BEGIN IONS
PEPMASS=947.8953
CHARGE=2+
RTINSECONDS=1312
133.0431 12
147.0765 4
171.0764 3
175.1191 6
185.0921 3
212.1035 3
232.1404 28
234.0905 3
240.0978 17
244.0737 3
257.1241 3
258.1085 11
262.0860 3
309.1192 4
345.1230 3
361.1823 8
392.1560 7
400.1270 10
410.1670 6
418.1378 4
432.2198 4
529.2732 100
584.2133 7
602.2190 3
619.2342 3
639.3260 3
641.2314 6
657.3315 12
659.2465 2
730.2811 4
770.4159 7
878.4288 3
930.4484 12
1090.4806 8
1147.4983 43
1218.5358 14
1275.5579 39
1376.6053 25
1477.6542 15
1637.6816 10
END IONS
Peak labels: 175.1191 is y(1) +R, 232.1404 is y(2) +G, 361.1823 is y(3) +E, 432.2198 is y(4) +A, 529.2732 is y(5) +P, 657.3315 is y(6) +Q, 770.4159 is y(7) +L, 930.4484 is y(8) +C(cam), 1090.4806 is y(9) +C(cam), 1147.4983 is y(10) +G, 1218.5358 is y(11) +A, 1275.5579 is y(12) +G, 1376.6053 is y(13) +T, 1477.6542 is y(14) +T, 1637.6816 is y(15) +C(cam), 258.1085 is b(2) +EQ, 418.1378 is b(3) +C(cam), 639.3260 is y(6)-H2O, 240.0978 is b(2)-H2O, 400.1270 is b(3)-H2O, 602.2190 is b(5)-H2O, 659.2465 is b(6)-H2O, 730.2811 is b(7)-H2O, 234.0905 is internal-C(cam)T-CO, 244.0737 is internal-C(cam)T-H2O, 262.0860 is internal-C(cam)T, 133.0431 is C(cam) immonium
Top hit: EQC(cam)TTGAGC(cam)C(cam)LQPAEGR - high
Modified residues: carbamidomethylation on C3, carbamidomethylation on C9 and carbamidomethylation on C10
Chemical formula: C72H119N25O29S3
Calculated monoisotopic mass: 1893.7768 Da
Error: -0.4 ppm
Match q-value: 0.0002
Order not shown by the fragments: E1-Q2

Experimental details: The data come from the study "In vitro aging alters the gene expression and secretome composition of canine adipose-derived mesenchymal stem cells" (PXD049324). Source organism: Canis lupus familiaris. Conditions of this sample: strain: adipose-derived mesenchymal stem cells; material: secretome (conditioned culture medium); health: healthy donor; medium: serum-free DMEM low glucose, 48 h; extract: TCA/deoxycholate protein precipitation, trypsin digest. Proteins were cut into peptides with trypsin. Instrument of acquisition: Q Exactive Plus.